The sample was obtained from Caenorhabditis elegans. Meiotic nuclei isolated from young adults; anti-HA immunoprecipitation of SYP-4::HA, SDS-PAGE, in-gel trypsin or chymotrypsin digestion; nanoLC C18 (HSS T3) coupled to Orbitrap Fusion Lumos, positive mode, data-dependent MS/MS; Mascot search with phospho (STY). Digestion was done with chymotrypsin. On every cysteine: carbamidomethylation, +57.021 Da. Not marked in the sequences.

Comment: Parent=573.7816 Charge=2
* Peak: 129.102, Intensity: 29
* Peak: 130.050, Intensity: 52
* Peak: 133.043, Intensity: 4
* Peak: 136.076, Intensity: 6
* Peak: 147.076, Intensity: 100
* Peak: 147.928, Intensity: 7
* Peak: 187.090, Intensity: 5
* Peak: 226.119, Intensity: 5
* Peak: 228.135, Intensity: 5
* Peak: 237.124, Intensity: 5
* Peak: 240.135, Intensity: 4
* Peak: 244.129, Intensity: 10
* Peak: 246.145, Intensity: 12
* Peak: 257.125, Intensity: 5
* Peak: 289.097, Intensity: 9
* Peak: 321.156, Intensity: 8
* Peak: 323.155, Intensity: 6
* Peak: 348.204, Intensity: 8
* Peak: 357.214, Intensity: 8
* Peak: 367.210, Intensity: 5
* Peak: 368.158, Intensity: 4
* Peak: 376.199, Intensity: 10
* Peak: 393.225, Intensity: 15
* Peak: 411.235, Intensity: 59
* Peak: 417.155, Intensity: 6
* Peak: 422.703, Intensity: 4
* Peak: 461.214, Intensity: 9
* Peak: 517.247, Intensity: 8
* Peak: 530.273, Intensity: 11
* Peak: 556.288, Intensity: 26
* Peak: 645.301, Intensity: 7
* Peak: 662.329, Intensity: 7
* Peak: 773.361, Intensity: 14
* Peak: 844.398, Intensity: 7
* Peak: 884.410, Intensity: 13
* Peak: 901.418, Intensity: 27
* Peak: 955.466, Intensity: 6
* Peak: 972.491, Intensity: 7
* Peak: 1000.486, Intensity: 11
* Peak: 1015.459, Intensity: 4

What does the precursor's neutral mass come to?
1145.549 Da, from (m/z − 1.00728) × 2.

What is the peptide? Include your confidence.
KDLCQQAGVQ (0.99)

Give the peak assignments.
147.08  y_1
246.15  y_2
244.13  b_2
357.21  b_3
517.25  b_4
645.30  b_5
323.16  b_5 2+
773.36  b_6
844.40  b_7
422.70  b_7 2+
901.42  b_8
1000.49  b_9
130.05  y_1-NH3
228.14  y_2-H2O
226.12  b_2-H2O
972.49  a_9
257.13  QQ internal
289.10  CQ internal
417.16  CQQ internal
133.04  immonium C(cam)